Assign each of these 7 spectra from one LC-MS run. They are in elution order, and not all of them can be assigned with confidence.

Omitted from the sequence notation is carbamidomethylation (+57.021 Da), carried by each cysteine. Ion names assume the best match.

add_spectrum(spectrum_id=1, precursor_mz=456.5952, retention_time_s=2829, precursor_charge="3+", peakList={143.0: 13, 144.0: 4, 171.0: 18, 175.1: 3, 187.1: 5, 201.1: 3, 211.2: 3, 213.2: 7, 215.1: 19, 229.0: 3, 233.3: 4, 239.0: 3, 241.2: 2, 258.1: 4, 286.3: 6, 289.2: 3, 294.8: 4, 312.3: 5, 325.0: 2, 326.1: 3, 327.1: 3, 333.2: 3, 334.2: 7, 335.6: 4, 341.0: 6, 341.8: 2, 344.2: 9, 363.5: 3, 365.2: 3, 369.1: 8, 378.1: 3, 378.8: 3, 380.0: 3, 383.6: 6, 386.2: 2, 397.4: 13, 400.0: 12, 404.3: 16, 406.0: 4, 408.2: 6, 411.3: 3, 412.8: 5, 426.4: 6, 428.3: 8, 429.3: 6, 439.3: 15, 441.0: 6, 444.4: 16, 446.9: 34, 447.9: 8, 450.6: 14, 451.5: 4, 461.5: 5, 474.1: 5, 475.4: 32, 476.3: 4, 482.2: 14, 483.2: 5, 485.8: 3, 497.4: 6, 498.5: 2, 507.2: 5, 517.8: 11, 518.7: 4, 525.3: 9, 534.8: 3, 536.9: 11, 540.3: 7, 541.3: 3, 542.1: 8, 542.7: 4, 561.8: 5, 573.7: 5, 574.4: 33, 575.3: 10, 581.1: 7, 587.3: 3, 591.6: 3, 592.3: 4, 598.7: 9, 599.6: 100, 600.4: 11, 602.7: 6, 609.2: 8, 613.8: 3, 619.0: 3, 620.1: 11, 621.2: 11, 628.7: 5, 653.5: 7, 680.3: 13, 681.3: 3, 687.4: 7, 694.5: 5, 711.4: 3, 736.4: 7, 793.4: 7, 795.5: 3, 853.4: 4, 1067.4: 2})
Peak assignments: 333.2 -> y3, 404.3 -> y4, 475.4 -> y5, 574.4 -> y6, 687.4 -> y7, 344.2 -> y7 2+, 171.0 -> b3 2+, 411.3 -> b4, 609.2 -> b6, 680.3 -> b7, 793.4 -> b8, 397.4 -> b8 2+, 446.9 -> b9 2+, 517.8 -> b11 2+, 482.2 -> b10 2+ or a5, 450.6 -> precursor-H2O 3+, 476.3 -> y5 isotope, 575.3 -> y6 isotope, 681.3 -> b7 isotope
Sequence: SHDAVVALVAASVK isolated at M+1
Confidence: near certain, 99%
Elemental formula: C60H103N17O19

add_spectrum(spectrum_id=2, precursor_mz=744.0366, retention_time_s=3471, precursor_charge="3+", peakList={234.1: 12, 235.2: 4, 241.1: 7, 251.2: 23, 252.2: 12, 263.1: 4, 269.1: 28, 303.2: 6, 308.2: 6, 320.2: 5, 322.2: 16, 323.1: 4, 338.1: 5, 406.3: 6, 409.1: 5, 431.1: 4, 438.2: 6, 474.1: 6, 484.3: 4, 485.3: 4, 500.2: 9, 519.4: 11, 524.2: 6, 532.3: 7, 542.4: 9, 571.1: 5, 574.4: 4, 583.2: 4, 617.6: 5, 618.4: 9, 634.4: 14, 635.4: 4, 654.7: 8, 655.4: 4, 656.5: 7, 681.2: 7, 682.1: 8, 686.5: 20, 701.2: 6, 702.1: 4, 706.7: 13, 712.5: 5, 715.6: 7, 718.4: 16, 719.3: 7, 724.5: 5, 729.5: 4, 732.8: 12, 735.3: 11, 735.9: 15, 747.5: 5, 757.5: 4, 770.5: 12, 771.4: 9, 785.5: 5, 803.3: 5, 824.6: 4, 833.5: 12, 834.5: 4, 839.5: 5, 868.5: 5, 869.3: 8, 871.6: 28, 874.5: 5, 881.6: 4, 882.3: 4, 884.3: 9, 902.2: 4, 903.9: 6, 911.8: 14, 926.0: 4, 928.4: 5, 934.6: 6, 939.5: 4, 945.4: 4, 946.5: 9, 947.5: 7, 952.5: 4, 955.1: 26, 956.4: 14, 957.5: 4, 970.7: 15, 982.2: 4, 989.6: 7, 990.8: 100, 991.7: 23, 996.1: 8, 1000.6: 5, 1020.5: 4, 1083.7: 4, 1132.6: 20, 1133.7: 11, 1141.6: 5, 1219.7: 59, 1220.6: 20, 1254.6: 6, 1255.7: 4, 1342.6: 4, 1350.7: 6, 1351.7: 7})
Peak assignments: 634.4 -> y5, 747.5 -> y6, 884.3 -> y7, 500.2 -> y8 2+, 682.1 -> y11 2+, 824.6 -> y14 2+, 911.8 -> y16 2+, 955.1 -> y17 2+, 990.8 -> y18 2+, 706.7 -> y19 3+, 251.2 -> b2, 322.2 -> b3, 583.2 -> b6, 868.5 -> b9, 485.3 -> b10 2+, 1132.6 -> b11, 729.5 -> y6-H2O, 735.3 -> b8-H2O, 635.4 -> y5 isotope, 1133.7 -> b11 isotope
Sequence: IHASSSAVDTYVN[+0.9840]HLVCSLR
Confidence: very likely, 95%
Elemental formula: C95H152N28O32S

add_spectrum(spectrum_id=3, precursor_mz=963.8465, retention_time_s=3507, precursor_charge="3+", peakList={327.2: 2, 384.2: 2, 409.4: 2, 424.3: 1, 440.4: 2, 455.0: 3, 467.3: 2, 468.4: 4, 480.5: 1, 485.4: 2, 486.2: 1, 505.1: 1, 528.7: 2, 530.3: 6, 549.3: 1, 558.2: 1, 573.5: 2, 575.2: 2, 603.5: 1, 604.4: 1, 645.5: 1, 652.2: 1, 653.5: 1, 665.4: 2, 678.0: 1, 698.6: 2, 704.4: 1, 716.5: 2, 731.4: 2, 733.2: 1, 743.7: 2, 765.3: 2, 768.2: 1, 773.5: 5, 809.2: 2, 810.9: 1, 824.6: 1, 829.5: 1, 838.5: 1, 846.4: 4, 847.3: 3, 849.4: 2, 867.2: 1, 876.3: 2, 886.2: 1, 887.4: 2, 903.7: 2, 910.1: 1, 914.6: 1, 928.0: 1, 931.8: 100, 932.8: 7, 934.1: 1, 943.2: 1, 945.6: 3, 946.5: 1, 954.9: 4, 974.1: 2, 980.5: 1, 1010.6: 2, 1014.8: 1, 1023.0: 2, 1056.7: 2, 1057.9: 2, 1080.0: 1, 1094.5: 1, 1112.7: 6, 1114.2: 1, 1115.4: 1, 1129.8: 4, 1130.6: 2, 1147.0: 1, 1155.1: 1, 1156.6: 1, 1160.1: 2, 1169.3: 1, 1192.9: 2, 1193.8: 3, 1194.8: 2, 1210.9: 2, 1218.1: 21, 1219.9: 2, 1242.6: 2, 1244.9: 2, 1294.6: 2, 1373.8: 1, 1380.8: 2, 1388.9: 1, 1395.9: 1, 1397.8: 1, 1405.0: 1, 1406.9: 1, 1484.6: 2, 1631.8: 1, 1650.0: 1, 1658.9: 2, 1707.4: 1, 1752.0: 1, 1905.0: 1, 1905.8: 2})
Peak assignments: 530.3 -> y4, 716.5 -> y6, 773.5 -> y7, 1112.7 -> y21 2+, 1218.1 -> y23 2+, 327.2 -> b4, 665.4 -> b7, 1380.8 -> y13-NH3
Sequence: VVAGKPLPPDMLADSPEDVLAGADNLRK isolated at M+1
Confidence: very likely, 90%
Elemental formula: C126H210N34O41S

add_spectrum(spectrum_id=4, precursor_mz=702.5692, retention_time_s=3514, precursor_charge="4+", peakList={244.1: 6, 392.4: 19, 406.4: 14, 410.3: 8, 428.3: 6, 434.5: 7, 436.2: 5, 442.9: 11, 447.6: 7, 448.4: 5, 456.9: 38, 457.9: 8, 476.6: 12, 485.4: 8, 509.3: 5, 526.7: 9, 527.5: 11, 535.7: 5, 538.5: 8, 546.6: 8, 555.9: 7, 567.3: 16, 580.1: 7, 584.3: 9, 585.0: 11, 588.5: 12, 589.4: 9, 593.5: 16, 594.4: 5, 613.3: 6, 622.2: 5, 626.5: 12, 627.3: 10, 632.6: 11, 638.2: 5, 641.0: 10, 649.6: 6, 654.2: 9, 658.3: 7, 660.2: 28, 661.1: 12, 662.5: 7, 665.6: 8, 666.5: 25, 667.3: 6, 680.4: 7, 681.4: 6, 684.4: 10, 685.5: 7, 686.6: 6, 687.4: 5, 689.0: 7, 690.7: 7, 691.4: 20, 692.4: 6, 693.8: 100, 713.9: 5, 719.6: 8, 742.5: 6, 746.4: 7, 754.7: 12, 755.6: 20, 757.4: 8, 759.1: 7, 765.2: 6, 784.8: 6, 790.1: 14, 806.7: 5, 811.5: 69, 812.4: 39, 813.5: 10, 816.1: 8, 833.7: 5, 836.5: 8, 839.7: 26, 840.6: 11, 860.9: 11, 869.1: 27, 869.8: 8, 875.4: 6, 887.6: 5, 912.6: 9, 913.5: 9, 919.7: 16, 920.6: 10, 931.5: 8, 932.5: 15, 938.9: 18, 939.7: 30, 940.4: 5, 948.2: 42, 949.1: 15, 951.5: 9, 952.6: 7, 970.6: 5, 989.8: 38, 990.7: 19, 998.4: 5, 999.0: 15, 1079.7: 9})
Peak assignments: 622.2 -> y4, 754.7 -> y13 2+, 869.1 -> y15 2+, 948.2 -> y17 2+, 584.3 -> b5, 406.4 -> b8 2+, 456.9 -> b9 2+, 485.4 -> b10 2+, 593.5 -> b12 2+, 713.9 -> b14 2+, 742.5 -> b15 2+, 816.1 -> b16 2+, 680.4 -> b7-H2O, 951.5 -> b10-H2O, 811.5 -> b8 or y14 2+, 912.6 -> b9 or y25 3+
Sequence: AHDLFGGLTGTDLQGFHSGGDTECWK isolated at M+1
Confidence: very likely, 95%
Elemental formula: C122H176N34O41S

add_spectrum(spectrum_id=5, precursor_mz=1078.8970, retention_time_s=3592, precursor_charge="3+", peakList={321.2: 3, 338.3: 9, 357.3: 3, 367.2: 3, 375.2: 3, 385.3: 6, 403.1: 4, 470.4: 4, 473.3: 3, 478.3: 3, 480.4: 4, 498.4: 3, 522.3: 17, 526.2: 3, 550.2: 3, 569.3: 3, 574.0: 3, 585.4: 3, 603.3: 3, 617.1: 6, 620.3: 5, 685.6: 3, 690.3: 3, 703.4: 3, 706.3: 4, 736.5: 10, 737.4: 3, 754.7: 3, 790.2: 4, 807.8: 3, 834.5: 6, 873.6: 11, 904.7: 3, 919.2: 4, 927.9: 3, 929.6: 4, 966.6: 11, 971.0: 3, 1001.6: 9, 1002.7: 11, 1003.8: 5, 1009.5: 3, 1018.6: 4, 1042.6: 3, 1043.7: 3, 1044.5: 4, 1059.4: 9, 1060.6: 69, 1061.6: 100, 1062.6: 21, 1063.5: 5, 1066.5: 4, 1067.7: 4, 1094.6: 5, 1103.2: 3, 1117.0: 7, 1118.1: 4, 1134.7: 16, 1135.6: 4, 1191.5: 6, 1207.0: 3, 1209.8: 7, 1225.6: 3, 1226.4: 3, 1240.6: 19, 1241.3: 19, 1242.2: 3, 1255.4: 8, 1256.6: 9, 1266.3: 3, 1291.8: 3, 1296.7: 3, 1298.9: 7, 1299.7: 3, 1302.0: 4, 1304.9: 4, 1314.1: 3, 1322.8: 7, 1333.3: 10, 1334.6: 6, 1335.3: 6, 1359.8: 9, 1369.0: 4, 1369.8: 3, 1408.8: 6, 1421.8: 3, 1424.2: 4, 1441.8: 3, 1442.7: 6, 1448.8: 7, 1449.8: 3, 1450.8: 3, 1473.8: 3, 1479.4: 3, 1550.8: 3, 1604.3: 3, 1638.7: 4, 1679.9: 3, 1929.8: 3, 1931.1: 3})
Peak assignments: 338.3 -> y2, 736.5 -> y6, 873.6 -> y7, 1001.6 -> y8, 1473.8 -> y12, 385.3 -> b4, 498.4 -> b5, 754.7 -> b8, 966.6 -> b10, 1291.8 -> b13, 1002.7 -> b19 2+, 1059.4 -> b20 2+, 321.2 -> y2-NH3, 480.4 -> b5-H2O, 737.4 -> y6 isotope
Sequence: ATLVIAGKPDPEVAHLFDELDKHPSVDYR isolated at M+2
Confidence: near certain, 99%
Elemental formula: C146H226N38O45

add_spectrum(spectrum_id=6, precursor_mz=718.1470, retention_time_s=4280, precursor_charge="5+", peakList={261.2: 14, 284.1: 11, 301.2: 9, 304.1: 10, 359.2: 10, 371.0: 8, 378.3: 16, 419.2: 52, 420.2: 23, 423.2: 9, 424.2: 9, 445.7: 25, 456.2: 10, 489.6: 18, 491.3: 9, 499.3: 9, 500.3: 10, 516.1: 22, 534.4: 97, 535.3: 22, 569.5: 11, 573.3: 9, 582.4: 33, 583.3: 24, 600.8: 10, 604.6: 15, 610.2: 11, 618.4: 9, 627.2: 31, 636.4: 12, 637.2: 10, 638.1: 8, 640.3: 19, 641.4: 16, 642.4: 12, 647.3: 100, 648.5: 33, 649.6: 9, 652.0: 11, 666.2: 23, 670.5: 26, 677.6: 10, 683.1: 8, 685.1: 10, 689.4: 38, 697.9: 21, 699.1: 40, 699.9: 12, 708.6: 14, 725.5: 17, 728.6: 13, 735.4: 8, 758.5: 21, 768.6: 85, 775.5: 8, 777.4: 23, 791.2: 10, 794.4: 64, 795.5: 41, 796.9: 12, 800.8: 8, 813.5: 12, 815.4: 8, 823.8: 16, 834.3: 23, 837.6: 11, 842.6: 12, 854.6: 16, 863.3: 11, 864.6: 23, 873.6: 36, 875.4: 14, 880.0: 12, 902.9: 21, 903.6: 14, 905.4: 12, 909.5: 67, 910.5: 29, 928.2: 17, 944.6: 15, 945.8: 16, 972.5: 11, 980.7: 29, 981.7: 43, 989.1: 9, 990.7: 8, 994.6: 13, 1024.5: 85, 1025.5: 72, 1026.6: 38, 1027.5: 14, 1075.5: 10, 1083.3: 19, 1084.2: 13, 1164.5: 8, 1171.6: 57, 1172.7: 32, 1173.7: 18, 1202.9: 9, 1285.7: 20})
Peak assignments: 419.2 -> y3, 534.4 -> y4, 647.3 -> y5, 794.4 -> y6, 909.5 -> y7, 1024.5 -> y8, 1171.6 -> y9, 636.4 -> b6, 735.4 -> b7, 582.4 -> b10 2+, 689.4 -> b20 3+, 1083.3 -> b21 2+, 777.4 -> y6-NH3, 618.4 -> b6-H2O, 535.3 -> y4 isotope, 648.5 -> y5 isotope, 795.5 -> y6 isotope, 910.5 -> y7 isotope, 1172.7 -> y9 isotope
Sequence: RTGSFSVQYHPDAAAGPHDAVHLFDDFIDLMR isolated at M+1
Confidence: likely, 80%
Alternative assignments: RTGSFSVQ[+0.9840]YHPDAAAGPHDAVHLFDDFIDLMR, long shot, 15%
The 1 Da shift has two readings: isotope or deamidation.

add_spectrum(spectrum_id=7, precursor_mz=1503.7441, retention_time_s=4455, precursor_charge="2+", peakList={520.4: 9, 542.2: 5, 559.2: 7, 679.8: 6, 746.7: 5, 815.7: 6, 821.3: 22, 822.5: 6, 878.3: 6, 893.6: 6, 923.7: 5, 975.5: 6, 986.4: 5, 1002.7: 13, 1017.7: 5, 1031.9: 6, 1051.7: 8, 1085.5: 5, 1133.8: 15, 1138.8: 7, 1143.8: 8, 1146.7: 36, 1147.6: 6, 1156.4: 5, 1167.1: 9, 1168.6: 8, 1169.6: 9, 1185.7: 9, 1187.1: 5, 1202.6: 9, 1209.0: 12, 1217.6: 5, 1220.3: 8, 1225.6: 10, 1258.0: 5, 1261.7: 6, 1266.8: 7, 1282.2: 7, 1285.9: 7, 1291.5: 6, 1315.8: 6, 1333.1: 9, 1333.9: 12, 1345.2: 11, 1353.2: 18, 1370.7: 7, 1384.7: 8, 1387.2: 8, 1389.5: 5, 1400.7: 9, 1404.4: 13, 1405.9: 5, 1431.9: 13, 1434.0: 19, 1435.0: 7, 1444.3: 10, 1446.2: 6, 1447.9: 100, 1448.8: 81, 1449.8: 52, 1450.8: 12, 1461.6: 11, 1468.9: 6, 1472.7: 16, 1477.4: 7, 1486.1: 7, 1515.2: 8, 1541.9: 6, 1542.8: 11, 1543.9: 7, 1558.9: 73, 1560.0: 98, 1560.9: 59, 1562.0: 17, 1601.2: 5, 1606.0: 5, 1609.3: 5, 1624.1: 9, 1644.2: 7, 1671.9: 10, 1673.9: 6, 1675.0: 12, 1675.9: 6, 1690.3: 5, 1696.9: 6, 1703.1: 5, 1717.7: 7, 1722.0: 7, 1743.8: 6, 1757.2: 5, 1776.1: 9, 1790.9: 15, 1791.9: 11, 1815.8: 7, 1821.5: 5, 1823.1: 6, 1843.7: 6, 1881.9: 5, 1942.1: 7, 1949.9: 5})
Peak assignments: 746.7 -> y6, 1002.7 -> y9, 1202.6 -> y11, 1333.9 -> y12, 1558.9 -> y14, 1673.9 -> y15, 559.2 -> b5, 821.3 -> b7, 1447.9 -> b13, 1185.7 -> y11-NH3, 1541.9 -> y14-NH3, 542.2 -> b5-NH3, 822.5 -> b7 isotope, 1448.8 -> b13 isotope
Sequence: DADTRFDTPITVDPQMTVGQAMNLLQK isolated at M+1
Confidence: likely, 65%
Alternative assignments: DADTRFDTPITVDPQ[+0.9840]MTVGQAMNLLQK, long shot, 25%
The 1 Da shift has two readings: isotope or deamidation.

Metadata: The sample under study is from Cutibacterium granulosum DSM 20700. Cleavage enzyme: trypsin. Measured on Orbitrap Fusion Lumos (CID). Fragment m/z values are accurate only to about 0.5.